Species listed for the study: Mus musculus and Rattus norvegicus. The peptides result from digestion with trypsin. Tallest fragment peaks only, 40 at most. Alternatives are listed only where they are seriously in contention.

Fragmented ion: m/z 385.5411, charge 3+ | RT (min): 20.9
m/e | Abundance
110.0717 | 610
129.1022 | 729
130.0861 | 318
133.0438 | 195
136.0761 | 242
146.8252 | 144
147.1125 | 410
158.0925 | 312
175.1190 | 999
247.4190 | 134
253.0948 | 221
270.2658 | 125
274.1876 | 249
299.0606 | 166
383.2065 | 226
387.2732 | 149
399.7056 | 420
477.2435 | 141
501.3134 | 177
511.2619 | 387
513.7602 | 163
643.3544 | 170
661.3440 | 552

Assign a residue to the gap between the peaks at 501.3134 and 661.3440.
Subtraction gives 160.0306, which matches the residue mass of cysteine (C) with carbamidomethylation (160.0306).

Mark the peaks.
Imm-H at 110.07, Imm-C(cam) at 133.04, y(1)-NH3 at 158.09, y(1) at 175.12, internal DH at 253.09, y(2) at 274.19, y(3) at 387.27, y(6)²⁺ at 399.71, b(4)-NH3 at 477.24, y(4) at 501.31, y(8)²⁺ at 513.76, y(5) at 661.34

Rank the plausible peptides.
KLDHC(cam)NIVR
Match confidence: 0.99

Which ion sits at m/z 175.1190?
The signal at m/z 175.1190 corresponds to y(1), namely the last residue (R), charge 1+.

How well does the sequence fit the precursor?
m/z calculated: 385.5415. Resulting error: -1.0 ppm.

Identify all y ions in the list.
y1, y2, y3, y4, y5, y6 and y8.

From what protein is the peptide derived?
Glycogen synthase kinase-3 alpha (Gsk3a, Q2NL51, Mus musculus), residues 166 to 174 (not unique: other genes encoding it, 3).